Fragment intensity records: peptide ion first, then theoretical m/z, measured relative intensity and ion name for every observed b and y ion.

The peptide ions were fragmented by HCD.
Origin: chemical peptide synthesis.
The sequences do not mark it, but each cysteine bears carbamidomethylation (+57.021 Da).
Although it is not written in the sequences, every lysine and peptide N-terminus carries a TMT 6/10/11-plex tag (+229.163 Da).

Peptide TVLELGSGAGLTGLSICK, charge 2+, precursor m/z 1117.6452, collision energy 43
331.218  909 b_1
376.276  889 y_1
430.286  999 b_2
536.306  519 y_2
543.370  539 b_3
649.390  190 y_3
672.413  839 b_4
736.422  270 y_4
785.497  270 b_5
842.518  160 b_6
849.507  50 y_5
906.528  150 y_6
929.551  90 b_7
986.572  80 b_8
1007.576  80 y_7
1057.609  50 b_9
1114.631  100 b_10
1177.681  40 y_9

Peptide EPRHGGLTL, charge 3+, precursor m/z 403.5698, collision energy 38
132.102  330 y_1
233.150  140 y_2
306.687  80 b_3^2
359.213  340 b_1
375.216  60 b_4^2
403.727  120 b_5^2
432.238  999 b_6^2
456.266  10 b_2
488.780  200 b_7^2
539.304  30 b_8^2
612.367  40 b_3
863.469  20 b_6

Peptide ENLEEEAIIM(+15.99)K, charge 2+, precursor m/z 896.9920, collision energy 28
359.213  629 b_1
376.276  839 y_1
473.256  320 b_2
523.311  490 y_2
586.340  669 b_3
636.395  629 y_3
715.382  999 b_4
749.479  270 y_4
820.516  370 y_5
844.425  599 b_5
949.559  400 y_6
973.468  859 b_6
1044.505  749 b_7
1078.602  380 y_7
1157.589  959 b_8
1207.644  280 y_8
1270.673  679 b_9
1434.771  230 y_10